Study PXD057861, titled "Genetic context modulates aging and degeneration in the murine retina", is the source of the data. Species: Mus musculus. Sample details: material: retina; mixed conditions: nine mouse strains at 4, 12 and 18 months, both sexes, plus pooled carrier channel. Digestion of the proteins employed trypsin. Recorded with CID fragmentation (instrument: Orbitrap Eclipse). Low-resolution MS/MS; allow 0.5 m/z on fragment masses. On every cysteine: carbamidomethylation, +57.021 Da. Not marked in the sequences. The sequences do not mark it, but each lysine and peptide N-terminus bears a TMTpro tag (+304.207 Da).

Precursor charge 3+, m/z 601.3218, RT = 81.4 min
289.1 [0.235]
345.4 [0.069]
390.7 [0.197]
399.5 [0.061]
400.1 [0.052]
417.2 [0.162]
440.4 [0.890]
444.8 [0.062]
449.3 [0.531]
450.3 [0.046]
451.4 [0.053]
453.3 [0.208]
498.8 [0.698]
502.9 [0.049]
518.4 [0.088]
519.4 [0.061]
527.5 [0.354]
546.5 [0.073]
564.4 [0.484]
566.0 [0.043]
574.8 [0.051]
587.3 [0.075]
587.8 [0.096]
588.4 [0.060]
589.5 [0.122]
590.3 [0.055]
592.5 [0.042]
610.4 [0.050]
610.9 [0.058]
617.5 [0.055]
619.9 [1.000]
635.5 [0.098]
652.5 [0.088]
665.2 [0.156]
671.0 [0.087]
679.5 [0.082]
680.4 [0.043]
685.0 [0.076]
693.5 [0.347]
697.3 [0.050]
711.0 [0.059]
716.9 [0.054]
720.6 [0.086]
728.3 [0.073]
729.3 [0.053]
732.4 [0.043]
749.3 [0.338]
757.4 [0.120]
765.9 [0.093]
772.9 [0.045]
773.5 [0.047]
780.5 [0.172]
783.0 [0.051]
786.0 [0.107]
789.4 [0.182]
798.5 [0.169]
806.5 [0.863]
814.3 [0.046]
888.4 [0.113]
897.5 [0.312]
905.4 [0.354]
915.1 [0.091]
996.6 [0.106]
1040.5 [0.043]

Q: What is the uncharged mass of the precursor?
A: The expression (m/z − 1.00728) × 3 evaluates to 1800.944 Da.

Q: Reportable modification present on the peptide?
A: No, none to report.

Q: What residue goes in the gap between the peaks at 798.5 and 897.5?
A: A difference of 99.0 is observed; it matches valine (V), residue mass 99.1.

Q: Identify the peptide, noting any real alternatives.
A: FSSATVVGNAFQGGR
ID confidence: high, 99%

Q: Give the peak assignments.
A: 289.1 [y3] | 417.2 [y4] | 564.4 [y5] | 635.5 [y6] | 749.3 [y7] | 806.5 [y8] | 905.4 [y9] | 453.3 [y9(2+)] | 502.9 [y10(2+)] | 697.3 [b4] | 798.5 [b5] | 897.5 [b6] | 449.3 [b6(2+)] | 996.6 [b7] | 498.8 [b7(2+)] | 527.5 [b8(2+)] | 619.9 [b10(2+)] | 693.5 [b11(2+)] | 757.4 [b12(2+)] | 786.0 [b13(2+)] | 789.4 [y8-NH3] | 888.4 [y9-NH3] | 679.5 [b4-H2O] | 780.5 [b5-H2O] | 518.4 [b8-H2O(2+)] | 680.4 [b4-H2O iso1]

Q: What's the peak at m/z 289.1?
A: m/z 289.1 corresponds to y3, i.e. the last 3 residues (GGR), charge 1+.

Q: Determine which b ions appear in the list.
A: b4, b5, b6, b7, b8, b10, b11, b12 and b13.

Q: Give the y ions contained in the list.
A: y3, y4, y5, y6, y7, y8, y9 and y10.

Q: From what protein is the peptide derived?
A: Grifin (Grifin, Q9D1U0), residues 51 to 65.